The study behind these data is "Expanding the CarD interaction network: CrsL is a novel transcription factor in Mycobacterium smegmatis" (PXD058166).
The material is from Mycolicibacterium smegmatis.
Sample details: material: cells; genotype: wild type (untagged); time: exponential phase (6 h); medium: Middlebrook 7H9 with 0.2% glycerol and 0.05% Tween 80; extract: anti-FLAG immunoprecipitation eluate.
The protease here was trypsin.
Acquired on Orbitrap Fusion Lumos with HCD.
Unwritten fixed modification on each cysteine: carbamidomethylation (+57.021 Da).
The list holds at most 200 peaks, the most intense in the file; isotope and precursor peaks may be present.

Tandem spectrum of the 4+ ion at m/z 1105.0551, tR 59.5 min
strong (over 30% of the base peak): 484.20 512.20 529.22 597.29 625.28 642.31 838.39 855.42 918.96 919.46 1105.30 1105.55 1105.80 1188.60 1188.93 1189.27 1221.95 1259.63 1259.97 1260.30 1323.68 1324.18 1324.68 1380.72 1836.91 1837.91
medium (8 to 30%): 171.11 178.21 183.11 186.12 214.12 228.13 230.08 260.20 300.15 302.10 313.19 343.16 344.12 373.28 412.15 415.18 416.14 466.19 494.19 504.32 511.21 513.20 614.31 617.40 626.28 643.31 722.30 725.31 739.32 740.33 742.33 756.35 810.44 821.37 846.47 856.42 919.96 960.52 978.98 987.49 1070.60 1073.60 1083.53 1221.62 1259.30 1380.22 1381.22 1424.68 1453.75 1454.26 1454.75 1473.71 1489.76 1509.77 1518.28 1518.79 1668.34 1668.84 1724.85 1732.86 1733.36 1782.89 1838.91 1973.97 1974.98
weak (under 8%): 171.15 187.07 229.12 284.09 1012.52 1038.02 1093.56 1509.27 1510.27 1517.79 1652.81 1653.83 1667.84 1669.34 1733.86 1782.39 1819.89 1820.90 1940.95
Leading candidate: LGEDNINVVEGNEQFISASKSIVHPSYNSNTLNNDIMLIK (confidence 99%)
Modifications: none; Chemical formula: C191H306N52O66S; Error: +0.1 ppm; Explained intensity: 66%; Cleavages seen: 23 of 39; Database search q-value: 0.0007; Protein match: Serine protease 1 (PRSS1, P00760); Position in protein: 73-112; Protein's organism: Bos taurus; Neutral mass: 4416.191 Da; Stretches of unproven order: L1-G2, V9-E10, G11-E13, S17-S21, I22-V23, P25-Y27, N28-T31, N34-D35, I39-K40
Matched peaks:
  1259.63 y34+++ 13C
  1259.97 y34+++ 13C2
  512.20 b5-NH3
  1324.18 y24++ 13C
  1260.30 y34+++ 13C3
  529.22 b5
  625.28 b6-NH3
  1324.68 y24++ 13C2
  918.96 y16++
  1323.68 y24++
  919.46 y16++ 13C
  1836.91 y16
  855.42 b8
  1380.72 y25++ 13C
  838.39 b8-NH3
  642.31 b6
  1837.91 y16 13C
  415.18 b4
  504.32 y4
  1259.30 y34+++
  739.32 b7-NH3
  1380.22 y25++
  186.12 int. NV-CO
  960.52 y8
  617.40 y5
  1381.22 y25++ 13C2
  373.28 y3
  614.31 a6
  1838.91 y16 13C2
  1454.75 y26++ 13C2
  1454.26 y26++ 13C
  1668.34 y30++ 13C
  260.20 y2
  228.13 int. NI
  1073.60 y9
  919.96 y16++ 13C2
  214.12 int. NV
  511.21 b5-H2O
  846.47 y7
  987.49 y17++
  513.20 b5-NH3 13C
  300.15 b3
  1489.76 y13
  171.11 b2
  343.16 int. DNI
  756.35 b7
  856.42 b8 13C
  626.28 b6-NH3 13C
  643.31 b6 13C
  1509.77 y27-NH3++ 13C
  313.19 int. NVV
  230.08 int. DN
  302.10 int. GED
  1518.28 y27++ 13C
  344.12 int. NND
  1453.75 y26++
  416.14 int. GEDN
  1083.53 b10
  1973.97 y17
  1518.79 y27++ 13C2
  740.33 b7-NH3 13C
  1974.98 y17 13C
  1668.84 y30++ 13C2
  1093.56 y19++
  1819.89 y16-NH3
  1669.34 y30++ 13C3
  1510.27 y27-NH3++ 13C2
  229.12 int. VE
  284.09 int. GED-H2O
  1667.84 y30++
  187.07 int. GE
  1517.79 y27++
  1509.27 y27-NH3++
  1820.90 y16-NH3 13C